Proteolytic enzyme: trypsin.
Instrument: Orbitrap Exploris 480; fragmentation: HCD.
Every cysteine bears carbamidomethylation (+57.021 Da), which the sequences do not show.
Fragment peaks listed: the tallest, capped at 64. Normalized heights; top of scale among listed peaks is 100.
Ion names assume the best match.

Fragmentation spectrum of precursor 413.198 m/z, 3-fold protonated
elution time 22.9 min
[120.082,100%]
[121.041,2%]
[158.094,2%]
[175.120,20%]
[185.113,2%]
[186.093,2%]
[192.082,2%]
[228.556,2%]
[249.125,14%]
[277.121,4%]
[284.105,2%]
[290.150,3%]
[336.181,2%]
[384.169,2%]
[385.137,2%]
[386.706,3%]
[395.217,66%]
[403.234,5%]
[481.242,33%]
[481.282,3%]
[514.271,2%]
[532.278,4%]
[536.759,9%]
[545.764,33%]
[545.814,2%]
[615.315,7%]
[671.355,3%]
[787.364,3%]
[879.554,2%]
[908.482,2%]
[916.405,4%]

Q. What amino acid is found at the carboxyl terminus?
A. R, that is, arginine.

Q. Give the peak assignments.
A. y1 = 175.12, y2 = 290.15, y3 = 403.23, y4 = 532.28, y6^2+ = 395.22, y8^2+ = 481.24, y9^2+ = 545.76, b2 = 277.12, y1-NH3 = 158.09, y4-H2O = 514.27, y5-NH3 = 671.36, y5-NH3^2+ = 336.18, y6-NH3^2+ = 386.71, y9-H2O^2+ = 536.76, a2 = 249.13, imm. F = 120.08

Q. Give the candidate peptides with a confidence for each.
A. FEGDTRELDR
Est. probability: 0.99

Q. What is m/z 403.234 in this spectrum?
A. The signal at m/z 403.234 corresponds to y3, namely the last 3 residues (LDR), charge 1+.

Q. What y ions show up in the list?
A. y1, y2, y3, y4, y6, y8 and y9.